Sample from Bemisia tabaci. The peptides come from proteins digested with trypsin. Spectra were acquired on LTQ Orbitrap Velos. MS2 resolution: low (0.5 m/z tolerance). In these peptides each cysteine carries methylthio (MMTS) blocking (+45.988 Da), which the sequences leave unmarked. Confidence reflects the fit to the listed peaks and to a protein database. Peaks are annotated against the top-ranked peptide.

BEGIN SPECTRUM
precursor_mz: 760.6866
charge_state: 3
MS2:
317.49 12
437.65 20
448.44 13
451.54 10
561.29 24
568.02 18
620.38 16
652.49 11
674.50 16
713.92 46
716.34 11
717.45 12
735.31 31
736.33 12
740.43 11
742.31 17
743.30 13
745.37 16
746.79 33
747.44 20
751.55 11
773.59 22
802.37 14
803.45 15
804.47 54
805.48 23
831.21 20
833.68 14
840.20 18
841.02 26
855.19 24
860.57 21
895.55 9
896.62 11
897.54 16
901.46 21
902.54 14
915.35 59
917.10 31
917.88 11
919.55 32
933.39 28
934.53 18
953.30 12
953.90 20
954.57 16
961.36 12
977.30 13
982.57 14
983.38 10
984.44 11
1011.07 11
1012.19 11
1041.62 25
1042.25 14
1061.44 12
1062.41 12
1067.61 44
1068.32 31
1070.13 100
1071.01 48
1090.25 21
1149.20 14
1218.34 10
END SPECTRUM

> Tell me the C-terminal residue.
Lysine, i.e. K.

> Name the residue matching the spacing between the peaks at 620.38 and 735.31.
Measured gap 114.93 versus residue mass 115.03: a match to aspartate (D).

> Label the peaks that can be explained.
804.47 y7, 1067.61 b18(2+), 917.10 b15(2+), 735.31 b6, 933.39 y8 or a8, 1041.62 y17(2+), 561.29 y5, 805.48 y7 M+1, 773.59 y13(2+), 860.57 b14(2+), 747.44 y6, 674.50 b11(2+), 620.38 b5, 982.57 b16(2+), 1062.41 y9, 736.33 b6 M+1, 961.36 b8, 1011.07 b17(2+), 895.55 y15(2+)

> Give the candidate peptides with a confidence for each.
VVEYEDPEEQEEGWLMGIK (confident)

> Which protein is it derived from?
Endophilin-A (BEMITA_LOCUS7260, A0A9P0AAH4), residues 346 to 364.

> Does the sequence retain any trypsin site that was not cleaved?
None.

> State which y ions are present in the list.
y5, y6, y7, y9, y13, y15 and y17.

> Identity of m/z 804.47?
Assignment for m/z 804.47: y7, i.e. the last 7 residues (GWLMGIK), charge 1+.